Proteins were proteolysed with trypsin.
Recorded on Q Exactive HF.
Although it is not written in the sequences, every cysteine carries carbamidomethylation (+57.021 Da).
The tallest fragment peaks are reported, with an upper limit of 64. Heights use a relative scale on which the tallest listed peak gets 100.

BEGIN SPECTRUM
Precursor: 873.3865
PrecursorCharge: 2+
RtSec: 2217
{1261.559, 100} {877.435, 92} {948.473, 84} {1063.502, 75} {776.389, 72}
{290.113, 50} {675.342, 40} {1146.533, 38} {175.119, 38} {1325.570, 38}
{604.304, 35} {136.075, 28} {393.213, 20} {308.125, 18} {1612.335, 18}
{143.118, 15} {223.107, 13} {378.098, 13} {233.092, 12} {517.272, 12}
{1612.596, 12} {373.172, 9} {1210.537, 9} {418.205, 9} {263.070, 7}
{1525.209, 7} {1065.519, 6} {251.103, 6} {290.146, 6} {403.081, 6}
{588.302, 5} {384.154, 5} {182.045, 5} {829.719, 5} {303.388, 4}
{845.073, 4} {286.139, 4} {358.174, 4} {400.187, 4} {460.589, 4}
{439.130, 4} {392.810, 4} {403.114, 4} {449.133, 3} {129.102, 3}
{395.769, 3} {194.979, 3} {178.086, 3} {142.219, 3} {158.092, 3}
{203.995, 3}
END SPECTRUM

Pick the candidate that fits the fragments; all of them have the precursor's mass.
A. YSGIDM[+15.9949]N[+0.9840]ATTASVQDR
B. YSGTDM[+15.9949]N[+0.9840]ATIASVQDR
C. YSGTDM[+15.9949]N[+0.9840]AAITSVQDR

A, peptide YSGIDM[+15.9949]N[+0.9840]ATTASVQDR.

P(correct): 0.99
Explained peaks:
ion	m/z
y1	175.119
y2	290.146
y3	418.205
y4	517.272
y5	604.304
y6	675.342
y7	776.389
y8	877.435
y9	948.473
y10	1063.502
y11	1210.537
y12	1325.570
b2	251.103
b3	308.125
y1-NH3	158.092
y11-CH4SO	1146.533
y12-CH4SO	1261.559
b2-H2O	233.092
b3-H2O	290.113
a2	223.107
internal DM[+15.9949]	263.070
internal GID	286.139
internal SGID	373.172
internal DM[+15.9949]N[+0.9840]	378.098
internal DM[+15.9949]N[+0.9840]A	449.133
Imm-Y	136.075